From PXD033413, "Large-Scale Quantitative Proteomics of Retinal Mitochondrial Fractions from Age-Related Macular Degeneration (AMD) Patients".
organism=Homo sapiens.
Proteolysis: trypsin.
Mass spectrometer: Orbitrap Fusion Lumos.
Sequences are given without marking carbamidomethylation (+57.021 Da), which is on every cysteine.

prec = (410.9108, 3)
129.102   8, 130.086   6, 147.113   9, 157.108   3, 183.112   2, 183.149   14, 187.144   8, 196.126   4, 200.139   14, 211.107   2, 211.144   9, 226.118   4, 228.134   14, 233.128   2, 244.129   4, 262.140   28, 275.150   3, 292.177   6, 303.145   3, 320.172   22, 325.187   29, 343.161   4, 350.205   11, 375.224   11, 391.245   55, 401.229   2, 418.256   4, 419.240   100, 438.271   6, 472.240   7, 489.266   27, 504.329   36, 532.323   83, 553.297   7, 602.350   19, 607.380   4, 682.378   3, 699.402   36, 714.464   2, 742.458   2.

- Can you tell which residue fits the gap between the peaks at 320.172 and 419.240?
  Gap of 99.068 observed, consistent with residue mass 99.068 for valine (V).

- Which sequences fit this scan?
  * RYVLPLNIDK [secure, 99%]

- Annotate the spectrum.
  129.10 y_1-H2O; 130.09 y_1-NH3; 147.11 y_1; 183.15 int. LP-CO; 200.14 int. LN-CO; 211.14 int. LP; 228.13 int. LN; 244.13 y_2-H2O; 262.14 y_2; 292.18 a_2; 303.15 b_2-NH3; 320.17 b_2; 325.19 int. PLN; 343.16 int. NID; 350.21 y_6(2+); 375.22 y_3; 391.25 a_3; 401.23 b_3-H2O; 419.24 b_3; 438.27 int. LPLN; 472.24 y_4-NH3; 489.27 y_4; 504.33 a_4; 532.32 b_4; 553.30 int. PLNID; 602.35 y_5; 682.38 y_6-NH3; 699.40 y_6; 714.46 a_6; 742.46 b_6

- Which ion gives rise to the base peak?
  That peak, m/z 419.240, is b_3: the first 3 residues (RYV), charge 1+.

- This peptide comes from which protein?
  Retinoid isomerohydrolase (RPE65, Q16518), residues 367 to 376.

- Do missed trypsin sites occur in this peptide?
  1 found, after R1.